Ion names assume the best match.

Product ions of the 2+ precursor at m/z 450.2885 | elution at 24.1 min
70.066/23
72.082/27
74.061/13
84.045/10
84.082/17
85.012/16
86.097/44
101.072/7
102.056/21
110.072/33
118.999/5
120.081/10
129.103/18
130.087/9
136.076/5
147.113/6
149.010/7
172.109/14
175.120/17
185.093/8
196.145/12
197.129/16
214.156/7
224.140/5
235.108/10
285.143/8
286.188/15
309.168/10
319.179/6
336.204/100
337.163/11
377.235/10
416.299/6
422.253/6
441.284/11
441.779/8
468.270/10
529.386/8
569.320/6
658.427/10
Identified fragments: 147.113: y1 +K | 416.299: y3 +LR | 529.386: y4 +L | 658.427: y5 +E | 377.235: b6^2+ | 129.103: y1-H2O | 130.087: y1-NH3 | 286.188: y2-NH3 | 224.140: b2-H2O | 101.072: a1 | 214.156: a2 | 441.284: precursor-H2O^2+ | 441.779: precursor-NH3^2+ | 84.045: E-H2O immonium | 84.082: K-NH3 immonium | 86.097: L/I immonium | 102.056: E immonium
Top candidate: QLELLRK
Probability correct: 95%
Other contenders: n/a
Mods: none; Chemical formula: C40H74N12O11; Theoretical neutral mass: 898.5600 Da; Precursor mass error: +2.7 ppm; Explained intensity: 36%; Bond coverage: 4 of 6; Neutral mass: 898.562 Da; Order taken from the database: Q1-L2, L5-R6

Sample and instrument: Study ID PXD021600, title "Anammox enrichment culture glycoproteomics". The study covers Candidatus Kuenenia stuttgartensis and Candidatus Brocadia sapporoensis. Sample conditions: material: enrichment culture biomass. The protease used was trypsin. Instrument: Q Exactive; fragmentation: HCD.